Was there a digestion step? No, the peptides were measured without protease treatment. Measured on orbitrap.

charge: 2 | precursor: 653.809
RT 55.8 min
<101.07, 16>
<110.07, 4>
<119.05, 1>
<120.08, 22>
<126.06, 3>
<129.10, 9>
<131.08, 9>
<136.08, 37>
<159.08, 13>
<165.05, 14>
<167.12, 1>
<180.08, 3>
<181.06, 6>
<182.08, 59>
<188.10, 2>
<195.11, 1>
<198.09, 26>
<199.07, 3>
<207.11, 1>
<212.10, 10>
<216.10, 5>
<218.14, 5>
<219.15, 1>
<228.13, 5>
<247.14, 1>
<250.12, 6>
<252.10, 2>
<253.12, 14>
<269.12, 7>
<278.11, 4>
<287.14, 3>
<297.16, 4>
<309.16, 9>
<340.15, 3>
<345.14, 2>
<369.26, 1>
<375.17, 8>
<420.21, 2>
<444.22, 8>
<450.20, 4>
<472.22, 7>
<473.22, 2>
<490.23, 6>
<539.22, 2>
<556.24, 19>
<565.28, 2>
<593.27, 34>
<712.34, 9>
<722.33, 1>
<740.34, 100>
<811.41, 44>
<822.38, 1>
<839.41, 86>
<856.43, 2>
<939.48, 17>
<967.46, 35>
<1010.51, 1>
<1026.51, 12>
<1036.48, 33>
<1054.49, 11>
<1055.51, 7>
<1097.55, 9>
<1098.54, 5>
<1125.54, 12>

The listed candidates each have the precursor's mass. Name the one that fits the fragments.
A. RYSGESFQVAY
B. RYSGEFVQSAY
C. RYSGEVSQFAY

B = RYSGEFVQSAY. The number of matched b and y ions is 5 for A, 10 for B and 5 for C.

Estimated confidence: secure
Peaks accounted for:
* 101.07 = imm(Q)
* 120.08 = imm(F)
* 131.08 = int. SA-CO
* 136.08 = imm(Y)
* 159.08 = int. SA
* 182.08 = y1
* 188.10 = int. QS-CO
* 198.09 = int. QS-H2O
* 216.10 = int. QS
* 219.15 = int. FV-CO
* 228.13 = int. VQ
* 247.14 = int. FV
* 253.12 = y2
* 269.12 = int. QSA-H2O
* 287.14 = int. QSA
* 340.15 = y3
* 420.21 = b7^2+
* 450.20 = y4-H2O
* 565.28 = a5
* 593.27 = b5
* 712.34 = a6
* 722.33 = b6-H2O
* 740.34 = b6
* 811.41 = a7
* 822.38 = b7-NH3
* 839.41 = b7
* 939.48 = a8
* 967.46 = b8
* 1026.51 = a9
* 1036.48 = b9-H2O
* 1054.49 = b9
* 1125.54 = b10